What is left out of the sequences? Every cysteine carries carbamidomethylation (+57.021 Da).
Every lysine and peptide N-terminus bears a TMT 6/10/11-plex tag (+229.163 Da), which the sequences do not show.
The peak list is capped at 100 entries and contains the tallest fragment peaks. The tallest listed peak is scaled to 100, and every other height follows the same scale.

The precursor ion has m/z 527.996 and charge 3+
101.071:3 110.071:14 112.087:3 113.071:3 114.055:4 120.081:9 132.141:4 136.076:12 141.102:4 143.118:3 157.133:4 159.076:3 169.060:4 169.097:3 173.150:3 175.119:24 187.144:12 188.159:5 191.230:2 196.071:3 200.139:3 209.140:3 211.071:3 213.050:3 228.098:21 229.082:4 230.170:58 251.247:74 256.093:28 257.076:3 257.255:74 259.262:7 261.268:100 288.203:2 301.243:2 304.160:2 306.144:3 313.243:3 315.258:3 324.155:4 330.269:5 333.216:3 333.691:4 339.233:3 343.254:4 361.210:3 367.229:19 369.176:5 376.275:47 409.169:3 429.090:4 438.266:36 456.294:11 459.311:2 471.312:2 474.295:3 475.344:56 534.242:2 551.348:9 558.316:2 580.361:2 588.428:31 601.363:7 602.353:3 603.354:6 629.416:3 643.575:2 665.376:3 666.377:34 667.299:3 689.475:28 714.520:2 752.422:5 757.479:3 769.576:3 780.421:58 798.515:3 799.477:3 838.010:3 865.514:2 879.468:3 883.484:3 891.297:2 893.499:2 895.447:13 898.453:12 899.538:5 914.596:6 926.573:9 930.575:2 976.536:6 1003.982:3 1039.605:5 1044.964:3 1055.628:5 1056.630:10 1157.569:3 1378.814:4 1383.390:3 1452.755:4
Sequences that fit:
1. HAIDNITIVK [99%]
Monoisotopic mass: 1580.9656 Da | Bonds covered: 9 of 9 | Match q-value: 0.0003 | Source protein: Protein scribble (MGAL_10B085492, A0A8B6F0T3)
Assigned peaks: 376.275 (y1 +K) | 475.344 (y2 +V) | 588.428 (y3 +I) | 689.475 (y4 +T) | 367.229 (b1 +H) | 438.266 (b2 +A) | 551.348 (b3 +I) | 666.377 (b4 +D) | 333.691 (b4^2) | 780.421 (b5 +N) | 893.499 (b6 +I) | 976.536 (b7-18) | 339.233 (a1) | 752.422 (a5) | 865.514 (a6) | 110.071 (imm(H)) | 230.170 (cleaved tag)

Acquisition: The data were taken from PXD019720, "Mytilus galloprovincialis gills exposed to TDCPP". organism=Mytilus galloprovincialis. Recorded for this sample: run type: fraction series; material: gills; mixed conditions: control, solvent control (acetone) and TDCPP 10 µg/L at 7 and 28 days; extract: high pH reversed-phase peptide fraction; fraction: fraction 5. Cleavage enzyme: trypsin. Tandem mass spectra were obtained on LTQ Orbitrap Elite.